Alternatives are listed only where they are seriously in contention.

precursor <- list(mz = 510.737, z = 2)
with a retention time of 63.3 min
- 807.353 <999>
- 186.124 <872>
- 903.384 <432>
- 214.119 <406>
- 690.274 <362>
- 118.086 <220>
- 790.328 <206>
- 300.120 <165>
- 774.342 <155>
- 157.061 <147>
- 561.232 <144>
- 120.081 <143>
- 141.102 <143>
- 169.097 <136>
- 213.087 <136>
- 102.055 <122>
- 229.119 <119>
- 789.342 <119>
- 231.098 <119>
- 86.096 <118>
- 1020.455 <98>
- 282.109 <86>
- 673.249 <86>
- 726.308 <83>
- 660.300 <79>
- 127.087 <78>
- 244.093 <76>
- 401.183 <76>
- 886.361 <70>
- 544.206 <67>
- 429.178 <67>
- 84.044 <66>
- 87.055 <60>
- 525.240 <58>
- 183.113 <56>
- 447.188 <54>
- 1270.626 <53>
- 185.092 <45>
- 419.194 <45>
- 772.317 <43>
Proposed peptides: {"NVPDSFNEV": 0.99}
Calculated mass: 1019.4560 Da
Share of listed intensity explained: 78%
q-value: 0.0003
Observed mass: 1019.459 Da
Order not shown by the fragments: N1-V2, P3-F6
Labelled peaks:
- immonium E-H2O, 84.044
- a1, 87.055
- immonium E, 102.055
- y1, 118.086
- immonium F, 120.081
- int PD-CO, 185.092
- a2, 186.124
- int PD, 213.087
- b2, 214.119
- y2-H2O, 229.119
- int NE, 244.093
- int PDS-H2O, 282.109
- int PDS, 300.120
- int PDSF, 447.188
- int PDSFN, 561.232
- b6, 660.300
- int PDSFNE, 690.274
- b7, 774.342
- y7-H2O, 789.342
- y7-NH3, 790.328
- y7, 807.353
- b8-NH3, 886.361
- b8, 903.384

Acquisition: This one is from Homo sapiens. The sample: run type: fraction series; strain: SK-N-MC expressing HLA-A*02:01; material: cells; health: Ewing sarcoma; treatment: untreated; extract: HLA class I peptides (bb7.2 immunoprecipitation); fraction: 7. Protease treatment was omitted before the peptides were measured. Instrument = Orbitrap Fusion.